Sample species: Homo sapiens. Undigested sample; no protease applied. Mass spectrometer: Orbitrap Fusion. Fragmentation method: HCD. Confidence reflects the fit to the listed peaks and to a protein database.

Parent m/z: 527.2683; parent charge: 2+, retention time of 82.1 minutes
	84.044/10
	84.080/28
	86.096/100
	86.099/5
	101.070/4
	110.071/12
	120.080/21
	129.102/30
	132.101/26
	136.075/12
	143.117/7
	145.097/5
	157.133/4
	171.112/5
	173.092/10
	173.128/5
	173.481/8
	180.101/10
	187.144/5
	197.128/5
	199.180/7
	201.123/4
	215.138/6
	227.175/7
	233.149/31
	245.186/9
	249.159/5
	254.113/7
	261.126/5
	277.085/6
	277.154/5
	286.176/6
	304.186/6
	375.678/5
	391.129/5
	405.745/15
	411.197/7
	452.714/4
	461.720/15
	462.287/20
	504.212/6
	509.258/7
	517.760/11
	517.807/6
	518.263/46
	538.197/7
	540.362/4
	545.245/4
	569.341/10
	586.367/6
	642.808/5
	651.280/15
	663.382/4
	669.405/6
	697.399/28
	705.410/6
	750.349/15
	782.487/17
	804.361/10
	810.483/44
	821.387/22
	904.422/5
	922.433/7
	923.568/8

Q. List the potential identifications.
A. IM[Oxidation]ENFVATL (confident, 99%)

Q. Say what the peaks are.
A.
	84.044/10 [Imm-E-H2O]
	84.080/28 [?]
	86.096/100 [Imm-L/I]
	86.099/5 [?]
	101.070/4 [?]
	110.071/12 [?]
	120.080/21 [Imm-F]
	129.102/30 [?]
	132.101/26 [y1]
	136.075/12 [?]
	143.117/7 [internal VA-CO]
	145.097/5 [internal AT-CO]
	157.133/4 [?]
	171.112/5 [internal VA]
	173.092/10 [internal AT]
	173.128/5 [?]
	173.481/8 [?]
	180.101/10 [?]
	187.144/5 [?]
	197.128/5 [b2-CH4SO]
	199.180/7 [?]
	201.123/4 [?]
	215.138/6 [y2-H2O]
	227.175/7 [?]
	233.149/31 [y2]
	245.186/9 [?]
	249.159/5 [?]
	254.113/7 [?]
	261.126/5 [b2]
	277.085/6 [internal M[Oxidation]E]
	277.154/5 [?]
	286.176/6 [y3-H2O]
	304.186/6 [y3]
	375.678/5 [?]
	391.129/5 [internal M[Oxidation]EN]
	405.745/15 [?]
	411.197/7 [?]
	452.714/4 [?]
	461.720/15 [?]
	462.287/20 [?]
	504.212/6 [b4]
	509.258/7 [?]
	517.760/11 [?]
	517.807/6 [?]
	518.263/46 [precursor-H2O++]
	538.197/7 [internal M[Oxidation]ENF]
	540.362/4 [?]
	545.245/4 [?]
	569.341/10 [?]
	586.367/6 [?]
	642.808/5 [?]
	651.280/15 [b5]
	663.382/4 [?]
	669.405/6 [?]
	697.399/28 [?]
	705.410/6 [?]
	750.349/15 [b6]
	782.487/17 [?]
	804.361/10 [b7-NH3]
	810.483/44 [?]
	821.387/22 [b7]
	904.422/5 [b8-H2O]
	922.433/7 [b8]
	923.568/8 [?]

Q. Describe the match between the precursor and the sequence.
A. Since the calculated m/z is 527.2679, the error works out to +0.8 ppm.

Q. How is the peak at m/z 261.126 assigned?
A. The peak at m/z 261.126 comes from b2, that is, the first 2 residues (IM), charge 1+.

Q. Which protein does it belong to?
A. Protein arginine N-methyltransferase 1 (PRMT1, Q99873), residues 10 to 18.

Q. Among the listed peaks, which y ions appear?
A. y1, y2 and y3.